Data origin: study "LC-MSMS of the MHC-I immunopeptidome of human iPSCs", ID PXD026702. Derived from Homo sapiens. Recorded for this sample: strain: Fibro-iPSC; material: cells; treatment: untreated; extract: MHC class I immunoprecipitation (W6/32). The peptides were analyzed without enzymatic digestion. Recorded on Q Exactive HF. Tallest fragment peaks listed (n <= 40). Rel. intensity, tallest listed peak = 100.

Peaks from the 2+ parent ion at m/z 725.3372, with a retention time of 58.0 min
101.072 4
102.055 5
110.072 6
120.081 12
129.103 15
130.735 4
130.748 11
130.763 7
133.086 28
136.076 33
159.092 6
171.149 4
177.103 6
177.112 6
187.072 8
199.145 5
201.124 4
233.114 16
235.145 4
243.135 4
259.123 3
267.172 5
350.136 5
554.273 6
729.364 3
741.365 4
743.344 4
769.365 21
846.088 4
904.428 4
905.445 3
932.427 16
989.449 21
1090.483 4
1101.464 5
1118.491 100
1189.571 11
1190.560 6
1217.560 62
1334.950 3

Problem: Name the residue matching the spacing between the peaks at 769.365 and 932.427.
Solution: The difference is 163.062, which corresponds to tyrosine (Y), residue mass 163.063.

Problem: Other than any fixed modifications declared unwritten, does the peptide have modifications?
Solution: No, none to report.

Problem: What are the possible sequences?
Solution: {"RSYFSQYGEVVD": "99%"}

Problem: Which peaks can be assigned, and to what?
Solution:
mz,ion
233.114,y(2)
554.273,b(4)
769.365,b(6)
932.427,b(7)
989.449,b(8)
1118.491,b(9)
1217.560,b(10)
1101.464,b(9)-17
741.365,a(6)
904.428,a(7)
1189.571,a(10)
171.149,int(VV-28)
187.072,int(GE)
199.145,int(VV)
350.136,int(YGE)
101.072,Imm-Q
102.055,Imm-E
120.081,Imm-F
136.076,Imm-Y

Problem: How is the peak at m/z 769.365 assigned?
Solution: mz=769.365; ion=b(6); description=the first 6 residues (RSYFSQ), charge 1+

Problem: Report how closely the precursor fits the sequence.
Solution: The error is +1.8 ppm, given a calculated m/z of 725.3359.

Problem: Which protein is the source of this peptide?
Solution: DAZ-associated protein 1 (DAZAP1, Q96EP5), residues 27 to 38.